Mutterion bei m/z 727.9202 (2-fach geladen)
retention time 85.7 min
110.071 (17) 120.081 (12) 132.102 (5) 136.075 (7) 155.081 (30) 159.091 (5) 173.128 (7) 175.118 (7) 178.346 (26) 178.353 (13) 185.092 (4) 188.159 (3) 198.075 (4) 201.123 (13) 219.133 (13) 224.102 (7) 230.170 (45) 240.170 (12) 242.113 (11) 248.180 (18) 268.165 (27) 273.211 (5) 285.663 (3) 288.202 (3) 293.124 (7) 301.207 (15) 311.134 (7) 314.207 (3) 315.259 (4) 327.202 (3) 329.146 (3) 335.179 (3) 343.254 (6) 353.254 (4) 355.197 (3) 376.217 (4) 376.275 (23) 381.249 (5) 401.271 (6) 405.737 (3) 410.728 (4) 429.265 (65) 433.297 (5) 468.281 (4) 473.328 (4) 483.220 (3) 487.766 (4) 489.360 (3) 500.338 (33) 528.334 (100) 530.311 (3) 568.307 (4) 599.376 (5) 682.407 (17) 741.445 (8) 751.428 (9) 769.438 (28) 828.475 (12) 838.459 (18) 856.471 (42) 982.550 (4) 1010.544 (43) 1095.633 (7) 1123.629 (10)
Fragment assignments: y1 (132.102) | y2 (219.133) | y6 (599.376) | b1 (301.207) | b2 (429.265) | b3 (528.334) | b5 (682.407) | b6 (769.438) | b7 (856.471) | b9 (1010.544) | b10 (1123.629) | y2-18 (201.123) | y3-18 (314.207) | b6-18 (751.428) | b7-18 (838.459) | a1 (273.211) | a2 (401.271) | a3 (500.338) | a6 (741.445) | a7 (828.475) | a9 (982.550) | a10 (1095.633) | int PG (155.081) | int SP (185.092) | int PGS-18 (224.102) | int PGS (242.113) | int PGL (268.165) | int PGSS (329.146) | int SPGL (355.197) | int PGLL (381.249) | int PGLLS (468.281) | int PGSSPG (483.220) | tag ion (230.170)
Leading candidate: [TMT6plex]-AQVPGSSPGLLSL
Match confidence: confident
Calculated monoisotopic mass: 1453.8343 Da; Matched intensity: 73%; Cleavages seen: 10 of 12; Neutral mass: 1453.826 Da; Order not fixed by the main ion series: P4-G5, P8-G9

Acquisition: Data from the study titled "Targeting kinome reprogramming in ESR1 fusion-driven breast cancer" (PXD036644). The study covers Homo sapiens and Mus musculus. Proteolytic enzyme: trypsin. Instrument and fragmentation method: LTQ Orbitrap, HCD.